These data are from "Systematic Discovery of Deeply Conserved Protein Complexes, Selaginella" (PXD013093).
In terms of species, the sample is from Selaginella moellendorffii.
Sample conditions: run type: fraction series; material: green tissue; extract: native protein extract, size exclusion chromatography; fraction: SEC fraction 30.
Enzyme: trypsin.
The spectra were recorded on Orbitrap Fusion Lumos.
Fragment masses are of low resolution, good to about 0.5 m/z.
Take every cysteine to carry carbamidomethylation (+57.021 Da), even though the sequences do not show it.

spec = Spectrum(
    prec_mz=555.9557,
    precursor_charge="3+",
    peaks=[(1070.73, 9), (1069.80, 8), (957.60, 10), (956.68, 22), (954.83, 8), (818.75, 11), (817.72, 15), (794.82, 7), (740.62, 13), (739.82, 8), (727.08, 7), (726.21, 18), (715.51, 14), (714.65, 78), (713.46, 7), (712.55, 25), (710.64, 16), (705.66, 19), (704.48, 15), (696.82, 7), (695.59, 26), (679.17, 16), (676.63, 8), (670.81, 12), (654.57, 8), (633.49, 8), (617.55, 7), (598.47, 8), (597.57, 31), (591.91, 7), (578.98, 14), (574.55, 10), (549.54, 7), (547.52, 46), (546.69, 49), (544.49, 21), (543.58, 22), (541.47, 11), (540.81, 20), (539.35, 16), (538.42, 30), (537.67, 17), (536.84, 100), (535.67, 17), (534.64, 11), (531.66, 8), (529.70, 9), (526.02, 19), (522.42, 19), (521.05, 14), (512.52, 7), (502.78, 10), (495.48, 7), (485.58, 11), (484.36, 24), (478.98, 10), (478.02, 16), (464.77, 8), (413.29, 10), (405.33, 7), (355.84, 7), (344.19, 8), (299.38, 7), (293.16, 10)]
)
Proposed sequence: THACIEPFIIATHR, probability 65%; alternatively THACLEPFIIATHR, probability 35%
I/L variants: identical fragment masses.
Ions assigned, assuming the first:
y5²⁺: 299.38
y6²⁺: 355.84
b7²⁺: 405.33
y3: 413.29
y8²⁺: 478.02
y4: 484.36
b9²⁺: 535.67
b10²⁺: 591.91
y5: 597.57
y5+i: 598.47
y11²⁺: 679.17
y6: 710.64
b6: 712.55
b6+i: 713.46
y12²⁺: 714.65
y8: 954.83
b8: 956.68
b8+i: 957.60
b9: 1069.80